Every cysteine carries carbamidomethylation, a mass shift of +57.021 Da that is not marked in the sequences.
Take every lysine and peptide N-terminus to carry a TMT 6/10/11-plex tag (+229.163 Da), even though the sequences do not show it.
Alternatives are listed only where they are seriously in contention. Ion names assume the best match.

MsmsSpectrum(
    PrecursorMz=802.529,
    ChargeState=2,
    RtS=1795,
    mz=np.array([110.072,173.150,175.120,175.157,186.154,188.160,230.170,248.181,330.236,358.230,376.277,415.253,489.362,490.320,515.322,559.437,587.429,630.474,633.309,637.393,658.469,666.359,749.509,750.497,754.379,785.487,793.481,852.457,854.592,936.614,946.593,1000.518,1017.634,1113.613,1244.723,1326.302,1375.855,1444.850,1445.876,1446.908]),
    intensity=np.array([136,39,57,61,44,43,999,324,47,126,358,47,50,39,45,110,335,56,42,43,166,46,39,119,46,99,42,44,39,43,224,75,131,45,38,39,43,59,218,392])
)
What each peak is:
mz,ion
376.277,y1 +K
490.320,y2 +N
637.393,y3 +F
946.593,y6 +PVL
1017.634,y7 +A
587.429,b1 +K
658.469,b2 +A
854.592,b4 +PV
559.437,a1
630.474,a2
230.170,cleaved tag
Suggested sequence: KAPVLFNK (near certain, 99%)
Modifications: only the fixed ones | Bond coverage: 6 of 7 | Measured neutral mass: 1603.043 Da | Order taken from the database: P3-V4

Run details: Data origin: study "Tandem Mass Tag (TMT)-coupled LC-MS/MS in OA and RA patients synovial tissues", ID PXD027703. Species: Homo sapiens. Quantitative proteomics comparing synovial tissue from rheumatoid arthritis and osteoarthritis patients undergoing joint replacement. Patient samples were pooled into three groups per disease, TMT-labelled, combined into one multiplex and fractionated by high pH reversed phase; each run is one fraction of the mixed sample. The sample: run type: fraction series; material: synovial tissue; mixed groups: rheumatoid arthritis pools and osteoarthritis pools; extract: high pH reversed-phase peptide fraction. Protein digestion was performed with trypsin. The peptide ions were fragmented by HCD; the mass spectrometer was Q Exactive.